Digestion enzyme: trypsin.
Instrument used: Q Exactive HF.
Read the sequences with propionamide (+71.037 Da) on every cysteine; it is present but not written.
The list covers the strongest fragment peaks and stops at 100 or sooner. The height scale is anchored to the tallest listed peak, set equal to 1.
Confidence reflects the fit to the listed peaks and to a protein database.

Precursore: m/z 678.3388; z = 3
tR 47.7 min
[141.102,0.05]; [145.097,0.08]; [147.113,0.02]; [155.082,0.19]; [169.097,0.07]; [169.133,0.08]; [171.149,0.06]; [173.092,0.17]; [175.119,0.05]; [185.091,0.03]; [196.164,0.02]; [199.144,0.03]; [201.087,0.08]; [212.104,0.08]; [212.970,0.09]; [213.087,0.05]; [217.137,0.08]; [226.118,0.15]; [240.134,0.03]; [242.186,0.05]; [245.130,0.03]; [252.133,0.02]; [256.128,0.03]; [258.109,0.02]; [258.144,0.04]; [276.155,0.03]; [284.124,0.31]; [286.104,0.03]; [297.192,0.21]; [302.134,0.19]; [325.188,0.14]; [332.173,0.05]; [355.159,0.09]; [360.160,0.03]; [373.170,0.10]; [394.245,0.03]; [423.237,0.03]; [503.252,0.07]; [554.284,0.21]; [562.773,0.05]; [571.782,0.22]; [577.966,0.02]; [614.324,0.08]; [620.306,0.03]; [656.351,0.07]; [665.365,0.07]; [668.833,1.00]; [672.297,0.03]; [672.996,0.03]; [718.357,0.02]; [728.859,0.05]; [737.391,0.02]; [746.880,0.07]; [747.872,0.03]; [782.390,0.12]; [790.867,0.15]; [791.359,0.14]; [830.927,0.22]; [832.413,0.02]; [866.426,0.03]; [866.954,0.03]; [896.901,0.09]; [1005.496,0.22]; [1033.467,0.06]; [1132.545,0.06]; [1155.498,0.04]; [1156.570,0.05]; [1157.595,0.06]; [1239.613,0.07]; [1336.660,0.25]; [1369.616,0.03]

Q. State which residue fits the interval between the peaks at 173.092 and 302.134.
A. The distance between the peaks is 129.042, which fits the residue mass of glutamate (E), 129.043.

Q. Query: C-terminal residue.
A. Arginine (R)

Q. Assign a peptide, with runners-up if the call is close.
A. ATEAPAGVPPHPQDLEFTR - 99%

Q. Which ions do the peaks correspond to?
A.
y11 2+: 668.83
b3-H2O: 284.12
y11: 1336.66
y8: 1005.50
y15 2+: 830.93
y9 2+: 571.78
b12-H2O 2+: 554.28
b3: 302.13
b2-H2O: 155.08
b2: 173.09
int(PQ): 226.12
int(PAGV): 325.19
y14 2+: 782.39
b4: 373.17
b4-H2O: 355.16
a2: 145.10
int(EA): 201.09
y10: 1239.61
y5: 665.37
y8 2+: 503.25
y13 2+: 746.88
int(AP): 169.10
int(AP-CO): 141.10
y9-H2O 2+: 562.77
y1: 175.12
int(PPH): 332.17
int(APA): 240.13
y3: 423.24
y10 2+: 620.31
y16 3+: 577.97
y12 2+: 718.36